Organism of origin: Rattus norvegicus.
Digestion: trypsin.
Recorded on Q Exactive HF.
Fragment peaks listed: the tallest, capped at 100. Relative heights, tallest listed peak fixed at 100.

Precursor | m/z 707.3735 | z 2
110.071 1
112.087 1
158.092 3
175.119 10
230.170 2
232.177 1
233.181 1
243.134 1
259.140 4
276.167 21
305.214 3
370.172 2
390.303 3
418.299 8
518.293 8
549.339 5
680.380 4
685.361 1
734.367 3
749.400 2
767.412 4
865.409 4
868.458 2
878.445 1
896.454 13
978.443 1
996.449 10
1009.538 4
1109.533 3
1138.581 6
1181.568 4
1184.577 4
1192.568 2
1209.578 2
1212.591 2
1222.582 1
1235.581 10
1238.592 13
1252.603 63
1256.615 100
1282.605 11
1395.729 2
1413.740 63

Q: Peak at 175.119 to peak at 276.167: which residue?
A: It works out to 101.048, which fits threonine (T) (residue mass 101.048).

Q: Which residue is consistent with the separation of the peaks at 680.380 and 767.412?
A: Spacing 87.032 -> serine (S), residue mass 87.032.

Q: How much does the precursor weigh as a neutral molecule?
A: Computed: 1412.732 Da. Method: (m/z − 1.00728) × 2.

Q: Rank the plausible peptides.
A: [TMTpro]-LMMSELETR (near certain, 99%)

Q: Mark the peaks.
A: 175.119 [y1]; 276.167 [y2]; 518.293 [y4]; 734.367 [y6]; 865.409 [y7]; 996.449 [y8]; 418.299 [b1]; 549.339 [b2]; 680.380 [b3]; 767.412 [b4]; 896.454 [b5]; 1009.538 [b6]; 1138.581 [b7]; 158.092 [y1-NH3]; 259.140 [y2-NH3]; 978.443 [y8-H2O]; 749.400 [b4-H2O]; 878.445 [b5-H2O]; 390.303 [a1]; 868.458 [a5]; 1413.740 [prec]; 112.087 [Imm-R-NH3]; 305.214 [tag ion]